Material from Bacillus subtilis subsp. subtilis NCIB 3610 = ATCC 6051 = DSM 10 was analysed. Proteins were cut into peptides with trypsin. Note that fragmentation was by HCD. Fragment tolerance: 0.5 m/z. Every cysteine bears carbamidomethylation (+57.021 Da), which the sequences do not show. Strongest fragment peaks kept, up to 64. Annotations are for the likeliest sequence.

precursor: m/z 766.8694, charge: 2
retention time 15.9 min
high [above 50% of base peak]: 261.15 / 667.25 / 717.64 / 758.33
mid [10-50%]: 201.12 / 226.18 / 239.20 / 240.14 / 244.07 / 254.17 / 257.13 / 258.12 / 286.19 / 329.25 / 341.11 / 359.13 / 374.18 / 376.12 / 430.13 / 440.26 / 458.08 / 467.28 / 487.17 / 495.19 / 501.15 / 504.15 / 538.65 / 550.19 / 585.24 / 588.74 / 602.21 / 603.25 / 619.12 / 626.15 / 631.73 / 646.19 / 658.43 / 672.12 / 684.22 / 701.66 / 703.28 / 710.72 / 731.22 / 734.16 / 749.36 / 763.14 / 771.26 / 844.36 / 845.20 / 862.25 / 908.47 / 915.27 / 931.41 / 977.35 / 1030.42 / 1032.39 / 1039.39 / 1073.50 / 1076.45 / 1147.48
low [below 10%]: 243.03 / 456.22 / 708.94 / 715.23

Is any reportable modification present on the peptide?
Nope.

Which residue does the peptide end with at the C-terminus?
The residue is arginine (R).

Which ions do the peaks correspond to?
  239.20 b2-H2O
  257.13 b2
  374.18 y3
  501.15 b4
  585.24 b5-NH3 or y5-H2O
  602.21 b5
  603.25 y5
  731.22 y6
  758.33 p-H2O^2
  844.36 y7
  931.41 y8
  1032.39 y9
  1147.48 y10

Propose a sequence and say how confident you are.
- KQEDTSLQNDQAR	very strong, 99%

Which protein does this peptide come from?
Polyketide synthase PksR (pksR, O31784), residues 2207 to 2219.